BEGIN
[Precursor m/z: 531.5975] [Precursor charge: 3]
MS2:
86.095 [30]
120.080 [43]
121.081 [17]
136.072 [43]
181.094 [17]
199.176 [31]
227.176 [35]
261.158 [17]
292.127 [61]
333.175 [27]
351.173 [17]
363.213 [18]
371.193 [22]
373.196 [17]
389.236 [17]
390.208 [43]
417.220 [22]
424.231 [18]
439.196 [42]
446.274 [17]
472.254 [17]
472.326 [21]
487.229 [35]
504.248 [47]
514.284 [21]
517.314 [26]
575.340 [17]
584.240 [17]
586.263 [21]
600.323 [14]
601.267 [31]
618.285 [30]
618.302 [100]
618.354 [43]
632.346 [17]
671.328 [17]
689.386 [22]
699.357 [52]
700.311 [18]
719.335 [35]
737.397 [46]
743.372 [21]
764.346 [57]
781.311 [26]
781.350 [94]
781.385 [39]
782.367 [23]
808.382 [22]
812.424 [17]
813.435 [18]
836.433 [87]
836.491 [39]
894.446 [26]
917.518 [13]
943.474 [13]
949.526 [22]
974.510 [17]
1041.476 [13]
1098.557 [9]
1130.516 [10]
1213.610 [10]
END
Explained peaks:
390.208	y3 +NTR
504.248	y4 +N
618.302	y5 +N
781.350	y6 +Y
894.446	y7 +L
261.158	b2 +IF
424.231	b3 +Y
699.357	b5 +QF
812.424	b6 +L
487.229	y4-NH3
601.267	y5-NH3
764.346	y6-NH3
439.196	internal FYQ
586.263	internal FYQF
86.095	immonium L/I
120.080	immonium F
Candidate: IFYQFLYNNNTR (99%)
Modified residues: none | Error: -4.8 ppm | Explained intensity: 38% | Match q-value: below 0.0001 | Neutral mass: 1591.771 Da | Order taken from the database: I1-F2, Q4-F5, N10-R12

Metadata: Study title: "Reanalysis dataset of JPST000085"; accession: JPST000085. Species: Homo sapiens. Sample conditions: strain: 585A1 induced pluripotent stem cell line; material: cells. Enzymatic digestion was performed using trypsin. Data acquired on TripleTOF 5600.